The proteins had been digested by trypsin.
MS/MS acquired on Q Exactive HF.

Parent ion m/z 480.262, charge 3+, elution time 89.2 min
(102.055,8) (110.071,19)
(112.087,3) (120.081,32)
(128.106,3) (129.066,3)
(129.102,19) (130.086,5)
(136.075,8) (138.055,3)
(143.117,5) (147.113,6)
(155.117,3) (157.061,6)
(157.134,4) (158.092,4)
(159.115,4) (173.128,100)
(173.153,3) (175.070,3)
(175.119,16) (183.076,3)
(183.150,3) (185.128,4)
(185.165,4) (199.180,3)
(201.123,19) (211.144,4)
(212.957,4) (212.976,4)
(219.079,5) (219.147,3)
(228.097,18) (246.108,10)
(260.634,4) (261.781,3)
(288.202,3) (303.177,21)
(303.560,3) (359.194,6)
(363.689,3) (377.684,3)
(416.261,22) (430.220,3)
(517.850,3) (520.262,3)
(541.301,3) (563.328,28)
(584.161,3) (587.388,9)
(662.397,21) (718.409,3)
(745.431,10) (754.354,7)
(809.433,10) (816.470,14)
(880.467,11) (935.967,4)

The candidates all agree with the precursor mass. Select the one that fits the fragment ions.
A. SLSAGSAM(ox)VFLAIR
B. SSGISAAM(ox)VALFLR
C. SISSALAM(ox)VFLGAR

Which one? C, SISSALAM(ox)VFLGAR. Series b and y, matched ions: 4 for A, 3 for B and 8 for C.

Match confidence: 0.99
Annotation:
112.087: immonium R-NH3
120.081: immonium F
129.066: internal-GA
157.061: internal-SS-H2O
157.134: internal-AL-CO
158.092: y1-NH3
173.128: a2
175.070: internal-SS
175.119: y1
185.128: internal-AL
201.123: b2
219.079: internal-AM(ox)
228.097: internal-SSA-H2O
246.108: internal-SSA
303.177: y3
359.194: internal-ISSA
416.261: y4
541.301: b6-H2O
563.328: y5
662.397: y6
745.431: y7-CH4SO
809.433: y7
816.470: y8-CH4SO
880.467: y8